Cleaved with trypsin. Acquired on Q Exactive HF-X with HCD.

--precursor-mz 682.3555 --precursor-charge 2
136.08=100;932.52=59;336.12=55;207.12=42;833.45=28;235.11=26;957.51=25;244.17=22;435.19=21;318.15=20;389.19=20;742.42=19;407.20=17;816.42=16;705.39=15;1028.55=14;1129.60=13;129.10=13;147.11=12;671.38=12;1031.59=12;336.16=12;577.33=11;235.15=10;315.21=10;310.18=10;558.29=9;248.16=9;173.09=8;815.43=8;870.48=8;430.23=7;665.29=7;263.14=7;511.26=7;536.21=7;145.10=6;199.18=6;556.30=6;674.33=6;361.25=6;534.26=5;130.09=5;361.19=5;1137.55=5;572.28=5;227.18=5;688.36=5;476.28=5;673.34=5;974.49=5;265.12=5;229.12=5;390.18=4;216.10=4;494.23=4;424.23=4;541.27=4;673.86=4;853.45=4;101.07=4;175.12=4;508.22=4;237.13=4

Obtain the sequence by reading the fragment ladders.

Precursor m/z = 682.3555, charge = 2+, neutral mass = 1362.696 Da.

For the y series, read from the C-terminus and start from water plus a proton (19.018):
y1 147.11: +128.09 = K
y2 244.17: +97.06 = P
y3 315.21: +71.04 = A
y4 430.23: +115.02 = D
y5 558.29: +128.06 = Q
y6 671.38: +113.09 = L/I
y7 742.42: +71.04 = A
y8 870.48: +128.06 = Q
y9 957.51: +87.03 = S
y10 1028.55: +71.04 = A
y11 1129.60: +101.05 = T
Beyond the last y ion, up to the whole peptide (MH+): 234.10 = possibly A + Y, or F + S, or H + P (order not shown)

b ladder, read from the N-terminal end, beginning with a proton (1.007):
b2 235.11: +234.10 = possibly A + Y, or F + S, or H + P (order not shown)
b3 336.16: +101.05 = T
b4 407.20: +71.04 = A
b5 494.23: +87.03 = S

That gives [234.10 Da]TASQALQDAPK; these steps do not settle the rest. Mass does not tell L from I, so L stands for either.

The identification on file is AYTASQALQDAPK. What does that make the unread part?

234.10: AY, 234.100 by calculation
Total: 1362.678 Da calculated, 1362.696 Da from the precursor.

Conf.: firm
Peak labels:
y1	147.11
y2	244.17
y3	315.21
y4	430.23
y5	558.29
y6	671.38
y7	742.42
y8	870.48
y9	957.51
y10	1028.55
y11	1129.60
b2	235.11
b3	336.16
b4	407.20
b5	494.23
y1-H2O	129.10
y1-NH3	130.09
y5-NH3	541.27
y8-NH3	853.45
y11-H2O(2+)	556.30
b3-H2O	318.15
b4-H2O	389.19
a2	207.12
int TA-CO	145.10
int TA	173.09
int SQ	216.10
int YT-CO	237.13
int YT	265.12
Q immonium	101.07
Y immonium	136.08